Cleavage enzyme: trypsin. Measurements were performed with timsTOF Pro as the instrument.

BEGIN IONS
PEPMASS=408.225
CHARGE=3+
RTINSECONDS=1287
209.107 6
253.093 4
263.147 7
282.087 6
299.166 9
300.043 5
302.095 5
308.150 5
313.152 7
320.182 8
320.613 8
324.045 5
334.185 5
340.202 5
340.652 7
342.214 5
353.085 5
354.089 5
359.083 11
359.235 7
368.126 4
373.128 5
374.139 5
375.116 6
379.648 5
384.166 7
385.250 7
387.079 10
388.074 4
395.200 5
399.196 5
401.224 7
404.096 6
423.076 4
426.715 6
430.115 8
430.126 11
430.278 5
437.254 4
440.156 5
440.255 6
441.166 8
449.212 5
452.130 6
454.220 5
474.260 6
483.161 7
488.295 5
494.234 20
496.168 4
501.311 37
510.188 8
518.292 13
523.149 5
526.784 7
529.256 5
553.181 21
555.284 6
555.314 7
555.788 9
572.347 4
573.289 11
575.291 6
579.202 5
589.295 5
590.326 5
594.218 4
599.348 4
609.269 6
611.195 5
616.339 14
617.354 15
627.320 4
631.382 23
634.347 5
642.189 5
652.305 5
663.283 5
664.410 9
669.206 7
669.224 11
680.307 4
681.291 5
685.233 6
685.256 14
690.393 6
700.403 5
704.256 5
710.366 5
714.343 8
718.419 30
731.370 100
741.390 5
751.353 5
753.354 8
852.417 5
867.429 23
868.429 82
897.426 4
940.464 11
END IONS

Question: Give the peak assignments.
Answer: 359.235 y_3 +LAR; 430.278 y_4 +A; 501.311 y_5 +A; 616.339 y_6 +D; 731.370 y_7 +D; 868.429 y_8 +H; 526.784 y_10++ +LA; 555.284 y_11++ +G; 342.214 y_3-NH3; 714.343 y_7-NH3; 302.095 internal DDA

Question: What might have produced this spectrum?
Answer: IGLAHDDAALAR (prob. 0.99)

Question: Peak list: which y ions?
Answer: y3, y4, y5, y6, y7, y8, y10 and y11.

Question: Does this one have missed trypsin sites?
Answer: The peptide contains none.

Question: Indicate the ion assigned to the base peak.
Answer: The ion observed at m/z 731.370 is y_7. It represents the last 7 residues (DDAALAR), charge 1+.

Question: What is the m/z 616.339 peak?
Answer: Assignment for m/z 616.339: y_6, i.e. the last 6 residues (DAALAR), charge 1+.